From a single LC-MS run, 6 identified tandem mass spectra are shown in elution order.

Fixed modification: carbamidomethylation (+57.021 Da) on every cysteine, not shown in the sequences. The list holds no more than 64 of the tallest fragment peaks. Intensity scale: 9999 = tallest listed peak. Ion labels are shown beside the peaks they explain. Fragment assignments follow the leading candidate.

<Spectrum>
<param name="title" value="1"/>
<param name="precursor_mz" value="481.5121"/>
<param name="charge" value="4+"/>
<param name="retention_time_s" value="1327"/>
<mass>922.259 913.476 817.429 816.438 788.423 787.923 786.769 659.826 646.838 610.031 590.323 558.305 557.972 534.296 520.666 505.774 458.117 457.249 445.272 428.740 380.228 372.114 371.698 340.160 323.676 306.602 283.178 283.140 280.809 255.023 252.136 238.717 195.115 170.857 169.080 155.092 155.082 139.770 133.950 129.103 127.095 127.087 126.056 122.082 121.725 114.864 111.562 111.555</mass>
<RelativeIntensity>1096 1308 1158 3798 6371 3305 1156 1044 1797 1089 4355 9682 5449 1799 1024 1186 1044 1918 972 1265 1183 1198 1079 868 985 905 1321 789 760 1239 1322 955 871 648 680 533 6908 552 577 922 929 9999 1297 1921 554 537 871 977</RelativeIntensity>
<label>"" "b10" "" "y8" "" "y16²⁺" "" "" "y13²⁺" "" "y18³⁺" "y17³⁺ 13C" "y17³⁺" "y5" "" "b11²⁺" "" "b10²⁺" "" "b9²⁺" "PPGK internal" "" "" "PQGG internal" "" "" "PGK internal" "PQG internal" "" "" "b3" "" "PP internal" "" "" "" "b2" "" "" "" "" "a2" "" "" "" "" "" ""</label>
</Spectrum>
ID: GPPPPGKPQGPPPQGGSKSR
Confidence in the match: probable
Alternative assignments: n/a
Error: +3.7 ppm; Explained intensity: 64%; Bond coverage: 9 of 19; From protein: Basic salivary proline-rich protein 2 (PRB2, P02812); Neutral mass: 1922.019 Da

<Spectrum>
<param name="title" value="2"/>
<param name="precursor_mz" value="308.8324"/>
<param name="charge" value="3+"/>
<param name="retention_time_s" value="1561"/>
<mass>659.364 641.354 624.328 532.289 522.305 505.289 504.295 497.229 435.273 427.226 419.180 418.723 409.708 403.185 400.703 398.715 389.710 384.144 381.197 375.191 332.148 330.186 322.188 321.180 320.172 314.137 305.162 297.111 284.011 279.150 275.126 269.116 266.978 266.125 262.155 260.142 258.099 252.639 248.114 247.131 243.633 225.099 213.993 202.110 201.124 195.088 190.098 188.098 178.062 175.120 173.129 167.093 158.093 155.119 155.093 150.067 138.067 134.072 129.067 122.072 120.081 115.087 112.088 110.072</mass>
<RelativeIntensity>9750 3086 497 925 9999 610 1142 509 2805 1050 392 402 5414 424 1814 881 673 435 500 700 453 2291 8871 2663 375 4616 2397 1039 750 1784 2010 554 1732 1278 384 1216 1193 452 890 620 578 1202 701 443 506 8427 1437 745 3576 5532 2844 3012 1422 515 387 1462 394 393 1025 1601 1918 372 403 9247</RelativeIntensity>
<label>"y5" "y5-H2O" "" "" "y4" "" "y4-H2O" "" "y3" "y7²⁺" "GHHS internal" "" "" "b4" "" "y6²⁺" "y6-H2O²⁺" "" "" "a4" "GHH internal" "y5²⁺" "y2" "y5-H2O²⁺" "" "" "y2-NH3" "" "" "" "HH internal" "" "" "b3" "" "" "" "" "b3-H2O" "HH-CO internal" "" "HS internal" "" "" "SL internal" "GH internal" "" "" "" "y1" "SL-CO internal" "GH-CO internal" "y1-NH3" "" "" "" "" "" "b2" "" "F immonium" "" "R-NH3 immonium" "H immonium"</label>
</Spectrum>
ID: AGHHSLFR
Confidence in the match: confident
Alternative assignments: n/a
Error: +3.0 ppm; Explained intensity: 70%; Bond coverage: 7 of 7; From protein: Phosphoethanolamine/phosphocholine phosphatase (PHOSPHO1, Q8TCT1); Location: 136-143; Neutral mass: 923.475 Da

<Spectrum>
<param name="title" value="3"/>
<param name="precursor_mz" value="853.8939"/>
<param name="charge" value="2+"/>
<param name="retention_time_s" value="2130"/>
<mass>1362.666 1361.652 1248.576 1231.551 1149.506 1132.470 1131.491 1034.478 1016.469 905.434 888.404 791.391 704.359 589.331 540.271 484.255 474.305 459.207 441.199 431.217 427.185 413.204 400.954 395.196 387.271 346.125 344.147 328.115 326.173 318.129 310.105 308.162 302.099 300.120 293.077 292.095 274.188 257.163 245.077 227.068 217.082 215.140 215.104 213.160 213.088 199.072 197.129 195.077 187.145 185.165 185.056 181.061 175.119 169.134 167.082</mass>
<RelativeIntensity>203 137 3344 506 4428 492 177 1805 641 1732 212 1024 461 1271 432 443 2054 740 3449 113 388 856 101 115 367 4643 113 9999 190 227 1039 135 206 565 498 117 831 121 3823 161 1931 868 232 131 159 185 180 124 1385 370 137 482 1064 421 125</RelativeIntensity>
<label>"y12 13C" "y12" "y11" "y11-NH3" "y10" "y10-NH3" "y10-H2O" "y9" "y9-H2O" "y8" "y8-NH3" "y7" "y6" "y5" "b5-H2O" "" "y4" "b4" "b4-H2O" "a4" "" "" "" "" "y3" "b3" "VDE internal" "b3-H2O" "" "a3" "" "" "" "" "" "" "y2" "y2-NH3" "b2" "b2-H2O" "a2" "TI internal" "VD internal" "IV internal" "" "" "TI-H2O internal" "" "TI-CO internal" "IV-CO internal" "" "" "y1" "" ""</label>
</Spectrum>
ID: DETIVDENSDDSIVR
Confidence in the match: confident
Alternative assignments: n/a
Error: +5.3 ppm; Explained intensity: 89%; Bond coverage: 13 of 14; From protein: Phosphoethanolamine/phosphocholine phosphatase (PHOSPHO1, Q8TCT1); Location: 34-48; Neutral mass: 1705.773 Da

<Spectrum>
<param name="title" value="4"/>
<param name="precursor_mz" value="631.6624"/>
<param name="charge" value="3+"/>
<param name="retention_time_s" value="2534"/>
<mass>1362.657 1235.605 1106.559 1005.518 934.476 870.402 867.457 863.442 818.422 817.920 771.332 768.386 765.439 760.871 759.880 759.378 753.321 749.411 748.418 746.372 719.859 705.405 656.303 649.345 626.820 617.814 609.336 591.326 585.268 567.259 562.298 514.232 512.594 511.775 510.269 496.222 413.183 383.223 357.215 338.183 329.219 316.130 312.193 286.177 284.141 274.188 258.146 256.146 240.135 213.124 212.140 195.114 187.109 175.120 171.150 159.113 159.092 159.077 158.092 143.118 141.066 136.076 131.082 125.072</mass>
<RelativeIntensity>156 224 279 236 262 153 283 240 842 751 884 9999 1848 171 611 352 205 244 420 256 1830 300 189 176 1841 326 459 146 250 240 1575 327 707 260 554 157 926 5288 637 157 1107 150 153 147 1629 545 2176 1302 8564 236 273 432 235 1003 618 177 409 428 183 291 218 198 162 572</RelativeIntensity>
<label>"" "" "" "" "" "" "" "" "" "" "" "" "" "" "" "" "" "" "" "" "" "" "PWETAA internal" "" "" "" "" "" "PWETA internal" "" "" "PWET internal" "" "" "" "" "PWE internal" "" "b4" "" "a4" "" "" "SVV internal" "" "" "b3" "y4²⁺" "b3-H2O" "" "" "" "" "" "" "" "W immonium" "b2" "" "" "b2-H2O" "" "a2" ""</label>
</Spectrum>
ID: ASVVPWETAADVRLHLQ[Deamidated]
Confidence in the match: probable
Alternative assignments: n/a
Error: -7.3 ppm; Explained intensity: 30%; Bond coverage: 4 of 16; From protein: Phosphoethanolamine/phosphocholine phosphatase (PHOSPHO1, Q8TCT1); Location: 245-261; Neutral mass: 1891.965 Da

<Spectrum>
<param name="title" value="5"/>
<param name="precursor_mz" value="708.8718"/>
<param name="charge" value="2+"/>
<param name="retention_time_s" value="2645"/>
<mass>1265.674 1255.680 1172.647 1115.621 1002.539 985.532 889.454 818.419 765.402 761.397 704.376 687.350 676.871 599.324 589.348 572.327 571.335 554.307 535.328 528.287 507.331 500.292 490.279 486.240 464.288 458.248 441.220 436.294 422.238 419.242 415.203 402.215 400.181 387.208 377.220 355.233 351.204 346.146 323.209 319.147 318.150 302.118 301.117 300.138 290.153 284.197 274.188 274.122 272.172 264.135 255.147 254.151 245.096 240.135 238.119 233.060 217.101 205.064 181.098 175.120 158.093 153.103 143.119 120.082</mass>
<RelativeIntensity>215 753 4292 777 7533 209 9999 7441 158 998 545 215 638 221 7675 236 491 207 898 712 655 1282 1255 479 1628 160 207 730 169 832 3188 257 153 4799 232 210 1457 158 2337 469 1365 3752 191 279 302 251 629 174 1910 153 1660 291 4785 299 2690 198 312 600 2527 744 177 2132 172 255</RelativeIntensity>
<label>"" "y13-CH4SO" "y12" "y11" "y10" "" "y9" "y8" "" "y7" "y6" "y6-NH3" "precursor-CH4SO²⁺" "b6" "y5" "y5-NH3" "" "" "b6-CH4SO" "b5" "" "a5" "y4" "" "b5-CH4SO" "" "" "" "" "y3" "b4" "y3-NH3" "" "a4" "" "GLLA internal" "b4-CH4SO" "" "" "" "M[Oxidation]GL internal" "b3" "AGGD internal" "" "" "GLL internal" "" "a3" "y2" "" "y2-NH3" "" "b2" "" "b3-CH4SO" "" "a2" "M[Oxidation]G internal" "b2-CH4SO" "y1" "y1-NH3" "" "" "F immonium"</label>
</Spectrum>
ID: PM[Oxidation]GLLAGGDVAFPR
Confidence in the match: confident
Alternative assignments: n/a
Error: +4.2 ppm; Explained intensity: 87%; Bond coverage: 12 of 13; From protein: Phosphoethanolamine/phosphocholine phosphatase (PHOSPHO1, Q8TCT1); Location: 210-223; Neutral mass: 1415.729 Da

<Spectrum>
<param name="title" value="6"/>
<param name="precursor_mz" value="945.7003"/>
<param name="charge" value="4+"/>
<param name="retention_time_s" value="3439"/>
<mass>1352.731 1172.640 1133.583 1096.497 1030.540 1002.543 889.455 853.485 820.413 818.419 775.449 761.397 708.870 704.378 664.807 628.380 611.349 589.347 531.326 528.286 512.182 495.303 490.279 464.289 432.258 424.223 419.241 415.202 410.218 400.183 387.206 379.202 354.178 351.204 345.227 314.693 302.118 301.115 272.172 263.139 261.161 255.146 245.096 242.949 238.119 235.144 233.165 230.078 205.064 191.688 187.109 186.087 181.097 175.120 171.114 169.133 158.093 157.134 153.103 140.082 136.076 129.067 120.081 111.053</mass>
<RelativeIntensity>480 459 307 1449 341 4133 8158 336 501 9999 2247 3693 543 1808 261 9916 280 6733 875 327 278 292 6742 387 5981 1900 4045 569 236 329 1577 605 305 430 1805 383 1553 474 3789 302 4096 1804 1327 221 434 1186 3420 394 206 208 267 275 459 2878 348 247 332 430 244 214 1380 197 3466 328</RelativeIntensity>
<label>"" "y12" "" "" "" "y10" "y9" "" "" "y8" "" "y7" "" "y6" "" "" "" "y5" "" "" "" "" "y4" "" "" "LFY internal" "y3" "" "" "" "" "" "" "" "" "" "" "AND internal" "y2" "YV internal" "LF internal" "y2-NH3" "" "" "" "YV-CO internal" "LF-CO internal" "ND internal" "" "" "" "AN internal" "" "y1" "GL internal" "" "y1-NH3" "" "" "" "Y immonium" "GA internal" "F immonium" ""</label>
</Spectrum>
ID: [Carbamyl]-HDGVHFERLFYVGDGANDFCPMGLLAGGDVAFPR
Confidence in the match: probable
Alternative assignments: n/a
Error: +8.2 ppm; Explained intensity: 66%; Bond coverage: 11 of 33; From protein: Phosphoethanolamine/phosphocholine phosphatase (PHOSPHO1, Q8TCT1); Location: 190-223; Neutral mass: 3778.772 Da

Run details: The biological source of the sample is Homo sapiens. Fragmentation was carried out by HCD.